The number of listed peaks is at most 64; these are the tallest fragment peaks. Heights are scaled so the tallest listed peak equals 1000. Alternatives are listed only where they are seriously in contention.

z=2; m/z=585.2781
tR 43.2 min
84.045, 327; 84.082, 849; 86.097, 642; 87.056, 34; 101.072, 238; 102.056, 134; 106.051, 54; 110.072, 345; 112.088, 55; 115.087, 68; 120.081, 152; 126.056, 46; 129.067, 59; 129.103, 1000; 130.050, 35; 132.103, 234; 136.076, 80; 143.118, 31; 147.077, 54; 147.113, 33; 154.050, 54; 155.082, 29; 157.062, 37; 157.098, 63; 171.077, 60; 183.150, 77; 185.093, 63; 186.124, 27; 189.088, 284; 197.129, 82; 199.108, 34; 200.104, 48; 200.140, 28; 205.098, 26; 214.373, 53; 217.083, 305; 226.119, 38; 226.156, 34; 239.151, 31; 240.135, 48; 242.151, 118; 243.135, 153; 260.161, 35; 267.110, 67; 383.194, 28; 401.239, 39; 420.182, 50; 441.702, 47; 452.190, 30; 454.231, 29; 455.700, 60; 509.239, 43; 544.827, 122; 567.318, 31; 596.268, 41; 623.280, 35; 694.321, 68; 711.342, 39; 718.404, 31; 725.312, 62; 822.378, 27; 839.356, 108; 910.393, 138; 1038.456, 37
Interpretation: SELEHENAQL, high
Calculated monoisotopic mass: 1168.5360 Da | Precursor error: +4.8 ppm | Intensity explained: 48% | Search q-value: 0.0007 | Protein's organism: Homo sapiens | Neutral mass: 1168.542 Da
Peak identities: y1+ +L (132.103), y2+ +Q (260.161), y6+ (711.342), b2+ +SE (217.083), b5+ +LEH (596.268), b6+ +E (725.312), b7+ +N (839.356), b7++ (420.182), b8+ +A (910.393), b8++ (455.700), b9+ +Q (1038.456), y2-H2O+ (242.151), y2-NH3+ (243.135), y6-NH3+ (694.321), y7-H2O+ (822.378), a2+ (189.088), int HENA (452.190), int ELEH (509.239), immonium E-H2O (84.045), immonium L/I (86.097), immonium N (87.056), immonium Q (101.072), immonium E (102.056), immonium H (110.072)

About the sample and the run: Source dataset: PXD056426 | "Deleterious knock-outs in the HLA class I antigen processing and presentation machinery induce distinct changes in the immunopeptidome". Sample organism: Homo sapiens. Experimental condition: strain: HAP1; material: cultured cells; extract: HLA class I immunopeptides (W6/32 immunoprecipitation). Digestion enzyme: none used. Spectra from Q Exactive HF, fragmentation method HCD.